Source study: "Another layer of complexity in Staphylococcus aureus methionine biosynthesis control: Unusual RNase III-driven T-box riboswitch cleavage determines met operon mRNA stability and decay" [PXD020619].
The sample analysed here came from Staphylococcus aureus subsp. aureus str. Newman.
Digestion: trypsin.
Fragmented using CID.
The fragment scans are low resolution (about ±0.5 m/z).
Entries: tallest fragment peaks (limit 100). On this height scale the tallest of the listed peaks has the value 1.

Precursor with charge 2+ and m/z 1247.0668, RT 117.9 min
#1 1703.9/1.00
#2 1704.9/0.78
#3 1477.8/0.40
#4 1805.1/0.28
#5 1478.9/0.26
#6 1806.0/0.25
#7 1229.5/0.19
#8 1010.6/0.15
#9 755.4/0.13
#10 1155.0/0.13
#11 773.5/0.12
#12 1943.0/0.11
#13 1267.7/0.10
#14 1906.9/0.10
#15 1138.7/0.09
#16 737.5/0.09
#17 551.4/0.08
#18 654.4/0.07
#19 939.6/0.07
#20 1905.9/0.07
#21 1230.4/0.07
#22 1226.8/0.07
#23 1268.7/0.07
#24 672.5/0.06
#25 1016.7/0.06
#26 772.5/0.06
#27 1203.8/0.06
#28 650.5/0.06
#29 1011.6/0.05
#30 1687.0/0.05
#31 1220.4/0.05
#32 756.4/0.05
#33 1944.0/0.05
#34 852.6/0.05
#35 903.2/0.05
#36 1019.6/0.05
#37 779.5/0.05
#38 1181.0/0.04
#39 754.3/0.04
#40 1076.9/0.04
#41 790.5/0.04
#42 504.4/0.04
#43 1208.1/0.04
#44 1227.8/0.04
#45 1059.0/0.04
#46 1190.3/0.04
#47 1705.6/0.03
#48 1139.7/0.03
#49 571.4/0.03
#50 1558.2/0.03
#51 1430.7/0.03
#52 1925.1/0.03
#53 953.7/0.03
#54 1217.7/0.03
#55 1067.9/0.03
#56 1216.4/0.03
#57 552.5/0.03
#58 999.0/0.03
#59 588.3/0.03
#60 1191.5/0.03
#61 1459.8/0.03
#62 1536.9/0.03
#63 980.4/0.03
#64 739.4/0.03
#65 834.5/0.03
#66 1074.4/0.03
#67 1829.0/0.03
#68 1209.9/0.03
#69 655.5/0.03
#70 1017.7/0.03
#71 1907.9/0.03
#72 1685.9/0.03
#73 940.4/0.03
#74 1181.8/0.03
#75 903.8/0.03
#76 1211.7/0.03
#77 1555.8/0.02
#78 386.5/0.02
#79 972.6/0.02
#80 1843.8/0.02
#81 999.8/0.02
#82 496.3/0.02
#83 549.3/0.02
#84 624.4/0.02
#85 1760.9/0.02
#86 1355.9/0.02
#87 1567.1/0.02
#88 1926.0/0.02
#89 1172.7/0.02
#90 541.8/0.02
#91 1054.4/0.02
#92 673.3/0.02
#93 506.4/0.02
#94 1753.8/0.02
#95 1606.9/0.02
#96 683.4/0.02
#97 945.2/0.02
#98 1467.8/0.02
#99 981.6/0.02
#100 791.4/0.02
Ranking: {"NAGVDMTTPEPIEQAC(+57.02)EVFEQK": "99%"}
Modifications: carbamidomethylation on C16
Error: -0.4 ppm
Bond coverage: 12 of 21
Taxon: Staphylococcus aureus
Neutral mass: 2492.119 Da
Stretches of unproven order: N1-M6, P11-I12, F19-K22
What each peak is:
mz,ion
551.4,y4
552.5,y4 M+1
571.4,b6-NH3
588.3,b6
650.5,y5
672.5,b7-NH3
673.3,b7-NH3 M+1
739.4,y12 2+
772.5,b8-H2O
773.5,b8-NH3
779.5,y6
790.5,b8
791.4,b8 M+1
852.6,y14 2+
903.2,y15 2+
939.6,y7
940.4,y7 M+1
1010.6,y8
1011.6,y8 M+1
1016.7,b10
1017.7,b10 M+1
1138.7,y9
1139.7,y9 M+1
1226.8,b12
1227.8,b12 M+1
1267.7,y10
1268.7,y10 M+1
1355.9,b13
1459.8,y12-H2O
1477.8,y12
1478.9,y12 M+1
1606.9,y13
1685.9,y14-H2O
1703.9,y14
1704.9,y14 M+1
1805.1,y15
1806.0,y15 M+1
1843.8,b17
1905.9,y16
1906.9,y16 M+1
1925.1,b18-H2O
1943.0,b18
1944.0,b18 M+1